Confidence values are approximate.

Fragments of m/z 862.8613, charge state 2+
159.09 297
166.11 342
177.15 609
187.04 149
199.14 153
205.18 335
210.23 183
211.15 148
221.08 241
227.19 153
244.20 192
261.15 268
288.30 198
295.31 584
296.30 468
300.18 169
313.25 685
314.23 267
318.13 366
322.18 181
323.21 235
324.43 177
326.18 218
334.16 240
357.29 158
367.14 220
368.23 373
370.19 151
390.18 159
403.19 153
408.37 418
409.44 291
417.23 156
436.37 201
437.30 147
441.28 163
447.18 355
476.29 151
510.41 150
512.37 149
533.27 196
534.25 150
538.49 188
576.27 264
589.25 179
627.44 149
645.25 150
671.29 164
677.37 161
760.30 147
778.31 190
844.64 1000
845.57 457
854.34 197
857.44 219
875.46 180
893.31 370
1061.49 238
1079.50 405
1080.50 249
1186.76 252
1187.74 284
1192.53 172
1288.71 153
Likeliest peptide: DAMEETTDWIYGFF
Assignment confidence: near certain
Elemental formula: C80H105N15O26S
Monoisotopic mass: 1723.7076 Da
Mass error: +0.3 ppm
Share of listed intensity explained: 28%
Cleavages seen: 12 of 13
Protein: Triadin (TRDN, Q13061)
Organism: Homo sapiens
Peptide ends: one end was not made by the enzyme
Peak labels:
159.09 297 = ?
166.11 342 = y1
177.15 609 = ?
187.04 149 = b2
199.14 153 = ?
205.18 335 = ?
210.23 183 = ?
211.15 148 = ?
221.08 241 = ?
227.19 153 = ?
244.20 192 = ?
261.15 268 = ?
288.30 198 = ?
295.31 584 = ?
296.30 468 = ?
300.18 169 = b3-H2O
313.25 685 = y2
314.23 267 = ?
318.13 366 = b3
322.18 181 = ?
323.21 235 = ?
324.43 177 = ?
326.18 218 = ?
334.16 240 = ?
357.29 158 = ?
367.14 220 = ?
368.23 373 = ?
370.19 151 = y3
390.18 159 = ?
403.19 153 = ?
408.37 418 = ?
409.44 291 = ?
417.23 156 = ?
436.37 201 = ?
437.30 147 = ?
441.28 163 = ?
447.18 355 = b4
476.29 151 = ?
510.41 150 = ?
512.37 149 = ?
533.27 196 = y4
534.25 150 = ?
538.49 188 = ?
576.27 264 = b5
589.25 179 = ?
627.44 149 = ?
645.25 150 = ?
671.29 164 = ?
677.37 161 = b6
760.30 147 = b7-H2O
778.31 190 = b7
844.64 1000 = ?
845.57 457 = ?
854.34 197 = ?
857.44 219 = ?
875.46 180 = ?
893.31 370 = b8
1061.49 238 = b9-H2O
1079.50 405 = b9
1080.50 249 = b9 isotope
1186.76 252 = ?
1187.74 284 = ?
1192.53 172 = b10
1288.71 153 = ?

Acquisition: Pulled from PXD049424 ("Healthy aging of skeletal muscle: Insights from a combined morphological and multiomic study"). Sampled organism(s): Homo sapiens. The protease here was trypsin. The spectra come from Orbitrap Fusion Lumos, and fragmentation was by HCD. Fragment masses are of low resolution, good to about 0.5 m/z.